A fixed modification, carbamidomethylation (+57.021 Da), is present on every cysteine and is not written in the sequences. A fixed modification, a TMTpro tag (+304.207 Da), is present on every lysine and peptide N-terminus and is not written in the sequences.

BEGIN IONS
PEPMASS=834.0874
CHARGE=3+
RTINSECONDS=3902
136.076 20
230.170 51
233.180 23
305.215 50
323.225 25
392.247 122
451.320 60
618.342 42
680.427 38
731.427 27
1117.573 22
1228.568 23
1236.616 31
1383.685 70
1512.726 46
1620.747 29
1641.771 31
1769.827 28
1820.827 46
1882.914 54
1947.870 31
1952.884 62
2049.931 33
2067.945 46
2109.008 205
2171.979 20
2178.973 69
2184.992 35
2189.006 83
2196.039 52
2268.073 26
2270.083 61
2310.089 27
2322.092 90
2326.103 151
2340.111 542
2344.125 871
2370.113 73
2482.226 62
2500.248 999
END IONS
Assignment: none found
Precursor neutral mass: 2499.240 Da

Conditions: This sample is of Rattus norvegicus origin. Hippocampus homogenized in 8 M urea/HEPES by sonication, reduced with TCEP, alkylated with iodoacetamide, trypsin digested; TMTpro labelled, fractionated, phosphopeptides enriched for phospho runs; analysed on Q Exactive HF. The sample: material: hippocampus; time: young adult (8 weeks old at start); tmt mix: ethanol gavage and water gavage rats; fraction: 14. Protease: trypsin. Data were collected on Q Exactive HF.